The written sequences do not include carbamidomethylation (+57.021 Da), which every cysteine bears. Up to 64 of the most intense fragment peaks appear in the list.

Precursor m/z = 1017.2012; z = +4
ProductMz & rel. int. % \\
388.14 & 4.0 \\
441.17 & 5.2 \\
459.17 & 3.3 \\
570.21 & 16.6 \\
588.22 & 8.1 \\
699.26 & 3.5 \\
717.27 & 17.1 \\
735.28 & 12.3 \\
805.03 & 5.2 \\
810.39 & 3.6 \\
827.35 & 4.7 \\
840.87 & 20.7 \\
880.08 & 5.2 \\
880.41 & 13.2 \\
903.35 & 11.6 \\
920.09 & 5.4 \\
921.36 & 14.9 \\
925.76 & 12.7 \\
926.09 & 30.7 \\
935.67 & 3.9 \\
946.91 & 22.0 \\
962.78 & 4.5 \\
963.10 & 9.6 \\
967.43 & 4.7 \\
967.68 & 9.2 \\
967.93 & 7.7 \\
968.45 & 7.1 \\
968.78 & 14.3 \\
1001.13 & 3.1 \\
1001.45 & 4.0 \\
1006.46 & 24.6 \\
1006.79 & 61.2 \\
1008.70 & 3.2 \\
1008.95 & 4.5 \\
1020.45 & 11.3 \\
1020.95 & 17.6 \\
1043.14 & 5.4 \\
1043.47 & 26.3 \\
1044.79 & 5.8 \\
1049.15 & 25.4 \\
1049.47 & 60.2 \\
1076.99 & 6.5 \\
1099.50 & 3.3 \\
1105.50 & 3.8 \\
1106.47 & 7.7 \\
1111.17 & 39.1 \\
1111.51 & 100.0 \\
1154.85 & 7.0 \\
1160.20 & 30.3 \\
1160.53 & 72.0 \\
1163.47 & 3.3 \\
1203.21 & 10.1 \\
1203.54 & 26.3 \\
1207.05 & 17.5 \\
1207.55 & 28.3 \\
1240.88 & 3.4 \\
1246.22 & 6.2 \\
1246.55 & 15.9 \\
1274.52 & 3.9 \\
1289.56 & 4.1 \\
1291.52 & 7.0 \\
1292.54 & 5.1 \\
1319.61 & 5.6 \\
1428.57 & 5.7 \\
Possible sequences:
1. EAEEEFWQNQHPQPYIFPDSPGGTSFERYECYK (confidence 0.90)
Chemical formula: C184H249N45O59S
Backbone bonds with an ion: 14 of 32
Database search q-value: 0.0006
Protein's organism: Mus musculus
Order not shown by the fragments: E1-E3, P12-Q13, P14-Y15, P18-D19, S20-K33
Assigned peaks:
388.14 → internal-EEE
441.17 → b4-H2O
459.17 → b4
570.21 → b5-H2O
588.22 → b5
717.27 → b6-H2O
735.28 → b6
805.03 → y20 3+
827.35 → b13 2+
840.87 → y14 2+
880.08 → y22 3+
880.41 → y22 3+ isotope
903.35 → b7-H2O
921.36 → b7
925.76 → y23 3+
926.09 → y23 3+ isotope
946.91 → y16 2+
968.45 → y24 3+
968.78 → y24 3+ isotope
1006.46 → y25 3+
1006.79 → y25 3+ isotope
1020.45 → y17 2+
1020.95 → y17 2+ isotope
1049.15 → y26 3+
1076.99 → y18 2+
1111.17 → y27 3+
1111.51 → y27 3+ isotope
1160.20 → y28 3+
1160.53 → y28 3+ isotope
1163.47 → b9
1203.21 → y29 3+
1203.54 → y29 3+ isotope
1207.05 → y20 2+
1207.55 → y20 2+ isotope
1246.22 → y30 3+
1246.55 → y30 3+ isotope
1274.52 → b10-NH3
1291.52 → b10
1319.61 → y22 2+
1428.57 → b11

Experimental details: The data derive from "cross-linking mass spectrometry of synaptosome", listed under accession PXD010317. Source organism: Mus musculus. The sample: run type: fraction series; strain: C57BL/6; material: cerebellum; extract: synaptosome fraction; treatment: DSSO cross-linking; fraction: SCX fraction 17. The enzyme used for digestion was trypsin. The measurements used LTQ Orbitrap Elite as the mass spectrometer and CID for fragmentation.